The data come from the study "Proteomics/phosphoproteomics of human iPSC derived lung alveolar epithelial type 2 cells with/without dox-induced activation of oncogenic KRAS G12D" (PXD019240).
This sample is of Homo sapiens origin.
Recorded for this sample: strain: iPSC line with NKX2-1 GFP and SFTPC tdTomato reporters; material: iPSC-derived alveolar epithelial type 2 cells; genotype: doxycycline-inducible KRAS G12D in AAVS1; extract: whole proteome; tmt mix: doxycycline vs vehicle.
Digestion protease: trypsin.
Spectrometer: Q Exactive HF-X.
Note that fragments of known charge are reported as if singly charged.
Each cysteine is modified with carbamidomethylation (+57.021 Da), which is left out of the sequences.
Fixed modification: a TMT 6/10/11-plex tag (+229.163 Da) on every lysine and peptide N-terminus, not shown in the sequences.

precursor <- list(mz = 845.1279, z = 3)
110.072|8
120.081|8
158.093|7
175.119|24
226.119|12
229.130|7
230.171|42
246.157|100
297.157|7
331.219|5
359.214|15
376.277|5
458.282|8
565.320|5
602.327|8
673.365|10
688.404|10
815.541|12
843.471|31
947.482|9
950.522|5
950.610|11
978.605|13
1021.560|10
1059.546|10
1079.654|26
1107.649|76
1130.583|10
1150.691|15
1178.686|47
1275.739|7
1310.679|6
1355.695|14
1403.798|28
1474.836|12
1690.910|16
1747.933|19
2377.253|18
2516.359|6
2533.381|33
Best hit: EVKYEAPQATDGLAGALDAR
Estimated confidence: very strong
Alternative assignments: none found
Mass error: +1.1 ppm; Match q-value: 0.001; Protein match: Target of Myb1 membrane trafficking protein (TOM1, O60784); Location: 383-402; Taxon: Homo sapiens; Neutral mass: 2532.362 Da; Order not fixed by the main ion series: T10-D11, G15-D18
Matched peaks:
y1-NH3	158.093
y1	175.119
internal PQ	226.119
y2-NH3	229.130
tag ion	230.171
y2	246.157
internal APQ	297.157
a1	331.219
b1	359.214
b2	458.282
y6	602.327
y7	673.365
b3	815.541
y9	843.471
a4	950.610
b4	978.605
b16-H2O^2	1021.560
y11	1059.546
a5	1079.654
b5	1107.649
y12	1130.583
a6	1150.691
b6	1178.686
b7	1275.739
y14	1355.695
b8	1403.798
b9	1474.836
b11	1690.910
b12	1747.933
precursor	2533.381